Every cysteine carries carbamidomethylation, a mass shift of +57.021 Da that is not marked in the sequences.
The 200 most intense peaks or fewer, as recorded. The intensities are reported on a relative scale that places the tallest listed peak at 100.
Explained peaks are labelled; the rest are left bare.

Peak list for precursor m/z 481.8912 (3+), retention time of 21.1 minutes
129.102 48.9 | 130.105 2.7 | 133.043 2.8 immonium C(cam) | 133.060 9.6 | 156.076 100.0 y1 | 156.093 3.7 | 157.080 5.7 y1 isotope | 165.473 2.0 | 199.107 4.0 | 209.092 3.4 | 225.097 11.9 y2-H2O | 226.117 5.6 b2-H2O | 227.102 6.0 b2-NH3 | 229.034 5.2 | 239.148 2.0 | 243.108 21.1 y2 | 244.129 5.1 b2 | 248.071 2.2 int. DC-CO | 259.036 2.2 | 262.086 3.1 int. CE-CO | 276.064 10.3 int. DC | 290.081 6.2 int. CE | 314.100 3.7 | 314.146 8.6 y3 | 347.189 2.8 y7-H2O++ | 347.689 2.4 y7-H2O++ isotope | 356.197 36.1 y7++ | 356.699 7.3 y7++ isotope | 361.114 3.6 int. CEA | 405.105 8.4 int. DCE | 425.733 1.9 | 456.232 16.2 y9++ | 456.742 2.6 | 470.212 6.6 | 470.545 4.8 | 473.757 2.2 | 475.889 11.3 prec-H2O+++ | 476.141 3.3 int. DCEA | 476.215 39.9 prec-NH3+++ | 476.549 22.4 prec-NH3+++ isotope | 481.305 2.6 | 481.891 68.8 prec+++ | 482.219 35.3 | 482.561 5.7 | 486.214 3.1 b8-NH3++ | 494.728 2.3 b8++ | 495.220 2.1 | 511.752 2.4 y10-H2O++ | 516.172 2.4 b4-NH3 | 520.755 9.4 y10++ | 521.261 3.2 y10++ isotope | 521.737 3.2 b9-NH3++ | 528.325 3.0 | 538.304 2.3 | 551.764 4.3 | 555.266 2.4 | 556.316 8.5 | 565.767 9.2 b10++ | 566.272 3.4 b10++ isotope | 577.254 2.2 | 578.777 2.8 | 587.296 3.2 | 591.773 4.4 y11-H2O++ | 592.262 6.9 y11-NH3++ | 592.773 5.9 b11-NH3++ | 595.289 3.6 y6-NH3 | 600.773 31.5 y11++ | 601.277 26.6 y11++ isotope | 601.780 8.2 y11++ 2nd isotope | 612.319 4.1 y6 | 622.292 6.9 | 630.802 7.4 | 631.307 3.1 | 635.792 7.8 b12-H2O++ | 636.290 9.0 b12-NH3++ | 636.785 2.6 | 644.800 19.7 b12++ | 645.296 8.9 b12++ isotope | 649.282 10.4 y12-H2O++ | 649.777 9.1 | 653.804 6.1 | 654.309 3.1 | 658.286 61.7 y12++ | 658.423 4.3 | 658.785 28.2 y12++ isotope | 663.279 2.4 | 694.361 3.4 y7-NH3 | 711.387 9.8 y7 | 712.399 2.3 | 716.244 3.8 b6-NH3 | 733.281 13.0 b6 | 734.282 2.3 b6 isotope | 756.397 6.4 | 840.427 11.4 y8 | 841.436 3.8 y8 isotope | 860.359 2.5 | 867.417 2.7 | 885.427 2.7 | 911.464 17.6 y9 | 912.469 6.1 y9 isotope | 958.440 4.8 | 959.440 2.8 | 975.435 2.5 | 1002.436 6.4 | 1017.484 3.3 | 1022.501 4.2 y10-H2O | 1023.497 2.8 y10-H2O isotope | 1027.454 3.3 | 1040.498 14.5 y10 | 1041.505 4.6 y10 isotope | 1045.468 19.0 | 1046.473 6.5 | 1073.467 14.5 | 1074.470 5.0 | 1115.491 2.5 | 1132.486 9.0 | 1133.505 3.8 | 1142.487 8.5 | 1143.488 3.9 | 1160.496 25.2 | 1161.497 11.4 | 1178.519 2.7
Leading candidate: KDCEAEVRAAASH
Match probability: 99%
Molecular formula: C57H94N20O22S; Calculated monoisotopic mass: 1442.6572 Da; Precursor mass error: -3.8 ppm; Cleavages seen: 11 of 12; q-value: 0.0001; Organism: Homo sapiens

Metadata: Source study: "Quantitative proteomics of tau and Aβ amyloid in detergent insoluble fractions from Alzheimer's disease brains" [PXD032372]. Material from Homo sapiens was analysed. The sample: material: frontal cortex; clinical group: Alzheimer's disease. Digestion enzyme: Lys-N. The spectra come from Orbitrap Eclipse, and fragmentation was by HCD.